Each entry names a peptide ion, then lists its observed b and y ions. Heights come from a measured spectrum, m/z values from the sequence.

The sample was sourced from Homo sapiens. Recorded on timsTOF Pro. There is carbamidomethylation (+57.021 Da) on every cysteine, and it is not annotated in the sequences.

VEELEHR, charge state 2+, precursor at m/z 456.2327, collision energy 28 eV
312.178, 0.89 "y2" | 358.161, 0.51 "b3" | 441.220, 0.65 "y3" | 471.245, 0.67 "b4" | 554.305, 0.56 "y4" |
683.347, 1.00 "y5" | 812.390, 0.79 "y6"

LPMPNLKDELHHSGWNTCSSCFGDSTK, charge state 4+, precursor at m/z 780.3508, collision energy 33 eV
335.193, 0.55 "y3" | 342.185, 0.57 "b3" | 407.674, 0.21 "y7++" | 507.241, 0.50 "y5" | 574.721, 0.65 "y10++" |
654.309, 0.35 "y6" | 785.396, 0.47 "b14++" | 814.340, 0.32 "y7" | 901.372, 0.52 "y8" | 909.486, 0.76 "b8" |
935.457, 0.72 "b16++" | 984.392, 0.35 "y17++" | 985.981, 1.00 "b17++" | 988.404, 0.53 "y9" | 1038.529, 0.38 "b9" |
1065.996, 0.29 "b18++" | 1105.455, 0.05 "y19++" | 1109.512, 0.51 "b19++" | 1148.435, 0.40 "y10" | 1249.482, 0.31 "y11"

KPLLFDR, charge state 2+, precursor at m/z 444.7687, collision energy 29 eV
339.239, 0.15 "b3" | 437.214, 0.13 "y3" | 550.298, 0.35 "y4" | 663.382, 0.53 "y5" | 714.419, 0.38 "b6" |
760.435, 1.00 "y6"

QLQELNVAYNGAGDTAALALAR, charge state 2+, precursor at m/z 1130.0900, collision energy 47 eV
242.150, 0.45 "b2" | 370.208, 0.42 "b3" | 430.277, 0.50 "y4" | 499.251, 0.48 "b4" | 543.361, 0.50 "y5" |
612.335, 0.25 "b5" | 685.436, 0.59 "y7" | 726.378, 0.43 "b6" | 825.446, 0.48 "b7" | 896.484, 0.40 "b8" |
958.532, 1.00 "y10" | 1029.569, 0.30 "y11" | 1086.590, 0.55 "y12" | 1434.734, 0.15 "y15"

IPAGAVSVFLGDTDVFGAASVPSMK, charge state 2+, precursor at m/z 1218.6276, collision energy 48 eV
278.153, 0.13 "y2" | 462.238, 1.00 "y4" | 695.409, 1.00 "b8" | 842.477, 0.56 "b9" | 955.561, 0.38 "b10" |
994.503, 0.89 "y10" | 1309.646, 0.84 "y13" | 1594.778, 0.47 "y16"

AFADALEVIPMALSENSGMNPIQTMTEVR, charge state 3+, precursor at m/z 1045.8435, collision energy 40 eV
274.187, 0.56 "y2" | 403.230, 0.33 "y3" | 476.214, 0.58 "b5" | 504.278, 0.54 "y4" | 537.784, 0.33 "y9++" |
589.298, 0.33 "b6" | 594.806, 0.40 "y10++" | 635.318, 0.33 "y5" | 718.341, 1.00 "b7" | 736.366, 0.43 "y6" |
817.409, 0.56 "b8" | 864.424, 0.27 "y7" | 897.411, 0.30 "y16++" | 930.493, 0.79 "b9" | 977.508, 0.32 "y8" |
989.472, 0.47 "y18++" | 1074.561, 0.13 "y9" | 1103.519, 0.42 "y20++" | 1158.586, 0.34 "b11" | 1160.061, 0.33 "y21++" |
1188.604, 0.49 "y10" | 1274.116, 0.37 "y23++" | 1319.645, 0.11 "y11" | 1330.658, 0.25 "y24++" | 1376.666, 0.22 "y12"

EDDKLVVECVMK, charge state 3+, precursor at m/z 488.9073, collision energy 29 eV
278.153, 0.72 "y2" | 377.222, 0.54 "y3" | 488.199, 0.72 "b4" | 537.252, 0.46 "y4" | 594.284, 0.66 "b10++" |
601.283, 0.51 "b5" | 666.295, 0.55 "y5" | 700.351, 1.00 "b6" | 765.363, 0.31 "y6" | 864.432, 0.24 "y7" |
977.516, 0.45 "y8"

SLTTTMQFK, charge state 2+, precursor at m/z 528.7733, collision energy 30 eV
654.328, 0.49 "y5" | 755.376, 0.68 "y6" | 856.423, 1.00 "y7" | 910.434, 0.32 "b8" | 969.507, 0.52 "y8"

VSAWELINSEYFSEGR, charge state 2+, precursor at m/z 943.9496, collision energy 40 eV
444.224, 0.28 "b4" | 448.215, 0.45 "y4" | 573.267, 0.93 "b5" | 595.283, 0.46 "y5" | 686.351, 0.96 "b6" |
758.347, 1.00 "y6" | 799.435, 0.41 "b7" | 887.389, 0.21 "y7" | 974.421, 0.63 "y8" | 1000.510, 0.68 "b9" |
1088.464, 0.94 "y9" | 1201.548, 0.69 "y10" | 1314.632, 0.62 "y11"

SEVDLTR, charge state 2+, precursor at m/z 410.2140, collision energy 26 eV
276.167, 0.88 "y2" | 389.251, 1.00 "y3" | 504.278, 0.90 "y4" | 603.346, 0.80 "y5" | 732.389, 0.63 "y6"

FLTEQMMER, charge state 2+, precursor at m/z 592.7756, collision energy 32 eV
435.202, 0.96 "y3" | 566.242, 0.53 "y4" | 619.309, 0.53 "b5" | 694.301, 1.00 "y5" | 823.344, 0.81 "y6" |
924.391, 0.90 "y7"

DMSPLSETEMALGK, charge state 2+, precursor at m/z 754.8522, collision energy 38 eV
247.075, 0.41 "b2" | 317.218, 0.54 "y3" | 334.107, 0.57 "b3" | 388.255, 0.49 "y4" | 519.296, 0.65 "y5" |
544.244, 0.39 "b5" | 648.339, 0.29 "y6" | 749.386, 0.37 "y7" | 760.318, 0.39 "b7" | 878.429, 0.32 "y8" |
965.461, 1.00 "y9" | 990.408, 0.25 "b9" | 1078.545, 0.32 "y10" | 1175.598, 0.40 "y11" | 1262.630, 0.21 "y12" |
1305.570, 0.27 "b12"